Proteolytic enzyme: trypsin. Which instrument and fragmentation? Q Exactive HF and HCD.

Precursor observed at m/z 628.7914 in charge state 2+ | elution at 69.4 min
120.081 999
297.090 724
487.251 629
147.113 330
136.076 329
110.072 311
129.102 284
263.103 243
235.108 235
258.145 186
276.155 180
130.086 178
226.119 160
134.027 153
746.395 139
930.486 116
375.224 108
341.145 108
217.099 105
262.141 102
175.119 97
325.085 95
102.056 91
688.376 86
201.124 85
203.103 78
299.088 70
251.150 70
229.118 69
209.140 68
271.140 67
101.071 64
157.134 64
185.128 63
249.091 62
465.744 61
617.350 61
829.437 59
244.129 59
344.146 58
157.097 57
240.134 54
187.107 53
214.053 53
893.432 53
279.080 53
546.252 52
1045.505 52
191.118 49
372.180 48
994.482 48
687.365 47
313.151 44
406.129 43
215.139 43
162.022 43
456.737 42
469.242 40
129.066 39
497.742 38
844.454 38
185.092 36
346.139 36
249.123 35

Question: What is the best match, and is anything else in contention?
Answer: FDTM[+15.9949]EELVEK - 99%

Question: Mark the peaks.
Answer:
- 102.056: immonium E
- 120.081: immonium F
- 129.102: y1-H2O
- 130.086: y1-NH3
- 147.113: y1
- 235.108: a2
- 258.145: y2-H2O
- 263.103: b2
- 276.155: y2
- 346.139: b3-H2O
- 375.224: y3
- 406.129: internal M[+15.9949]EE
- 465.744: y8-CH4SO++
- 497.742: y8++
- 546.252: y9-H2O++
- 617.350: y5
- 746.395: y6
- 893.432: y7
- 994.482: y8
- 1045.505: y9-CH4SO

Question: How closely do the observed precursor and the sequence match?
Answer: A theoretical m/z of 628.7894 puts the error at +3.2 ppm.

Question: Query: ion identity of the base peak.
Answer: Ion: immonium F. m/z: 120.081. Corresponds to the immonium ion of phenylalanine.

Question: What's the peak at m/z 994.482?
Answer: The peak at m/z 994.482 comes from y8, that is, the last 8 residues (TMEELVEK), charge 1+.